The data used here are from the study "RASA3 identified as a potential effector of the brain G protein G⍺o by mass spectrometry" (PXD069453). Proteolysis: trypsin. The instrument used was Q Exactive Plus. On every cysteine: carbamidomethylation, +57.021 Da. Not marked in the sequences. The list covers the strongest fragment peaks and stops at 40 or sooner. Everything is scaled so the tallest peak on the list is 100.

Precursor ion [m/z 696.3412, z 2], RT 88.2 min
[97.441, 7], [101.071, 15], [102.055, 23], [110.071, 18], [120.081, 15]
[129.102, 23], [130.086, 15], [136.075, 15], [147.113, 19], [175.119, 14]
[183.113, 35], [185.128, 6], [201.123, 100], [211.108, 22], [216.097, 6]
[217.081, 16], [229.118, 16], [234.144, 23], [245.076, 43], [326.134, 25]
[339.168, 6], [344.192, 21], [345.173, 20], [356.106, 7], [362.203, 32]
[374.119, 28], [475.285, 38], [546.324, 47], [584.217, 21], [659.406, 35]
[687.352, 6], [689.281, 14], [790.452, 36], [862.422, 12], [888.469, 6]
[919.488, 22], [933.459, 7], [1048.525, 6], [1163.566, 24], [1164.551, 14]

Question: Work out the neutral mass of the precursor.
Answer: Computed: 1390.668 Da. Method: (m/z − 1.00728) × 2.

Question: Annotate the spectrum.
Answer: 147.113 -> y(1) +K | 234.144 -> y(2) +S | 362.203 -> y(3) +Q | 475.285 -> y(4) +I | 546.324 -> y(5) +A | 659.406 -> y(6) +L | 790.452 -> y(7) +M | 919.488 -> y(8) +Q[+0.9840] | 1048.525 -> y(9) +E | 1163.566 -> y(10) +D | 229.118 -> b(2) +EV | 129.102 -> y(1)-18 | 130.086 -> y(1)-17 | 344.192 -> y(3)-18 | 345.173 -> y(3)-17 | 211.108 -> b(2)-18 | 326.134 -> b(3)-18 | 584.217 -> b(5)-18 | 102.055 -> a(1) | 201.123 -> a(2) | 185.128 -> int(LA) | 216.097 -> int(QS) | 217.081 -> int(DE-28) | 245.076 -> int(DE) | 356.106 -> int(DEQ[+0.9840]-18) | 374.119 -> int(DEQ[+0.9840]) | 101.071 -> immonium Q

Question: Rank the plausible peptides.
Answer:
- EVDEQ[+0.9840]MLAIQSK (very strong)

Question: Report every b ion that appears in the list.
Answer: b2.

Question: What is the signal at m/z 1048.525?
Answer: Peak at m/z 1048.525, assigned y(9): the last 9 residues (EQMLAIQSK), charge 1+.